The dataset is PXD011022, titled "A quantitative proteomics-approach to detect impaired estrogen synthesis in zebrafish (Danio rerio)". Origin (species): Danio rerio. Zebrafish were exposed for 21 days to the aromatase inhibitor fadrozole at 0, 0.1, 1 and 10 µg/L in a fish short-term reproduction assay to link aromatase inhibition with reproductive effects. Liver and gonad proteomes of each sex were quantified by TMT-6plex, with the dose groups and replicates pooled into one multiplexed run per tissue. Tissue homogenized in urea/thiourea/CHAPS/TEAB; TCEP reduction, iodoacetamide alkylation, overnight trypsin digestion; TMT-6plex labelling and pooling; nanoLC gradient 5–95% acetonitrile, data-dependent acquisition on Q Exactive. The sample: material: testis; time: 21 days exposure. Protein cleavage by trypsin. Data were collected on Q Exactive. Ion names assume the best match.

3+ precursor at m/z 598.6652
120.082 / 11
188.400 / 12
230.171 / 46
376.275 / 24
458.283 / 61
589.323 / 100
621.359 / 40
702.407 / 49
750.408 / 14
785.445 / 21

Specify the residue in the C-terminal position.
Lysine (K).

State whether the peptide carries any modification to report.
Yes. On the peptide: a TMT 6/10/11-plex tag on the N-terminus and a TMT 6/10/11-plex tag on K12.

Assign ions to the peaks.
tag ion 230.17
y1 376.28
b2 458.28
b3 589.32
y4 621.36
b4 702.41
y5 750.41
b5-H2O 785.45

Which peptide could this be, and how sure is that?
{"[TMT6plex]-LDMLTQLEGGMK[TMT6plex]": "99%"}

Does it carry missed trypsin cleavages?
Missed cleavages: none.

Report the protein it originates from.
A kinase (PRKA) anchor protein 8-like (akap8l, A0A0H2UKW6), residues 81 to 92.

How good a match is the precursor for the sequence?
Against the calculated m/z of 598.6684, the error is -5.3 ppm.

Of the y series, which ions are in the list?
y1, y4 and y5.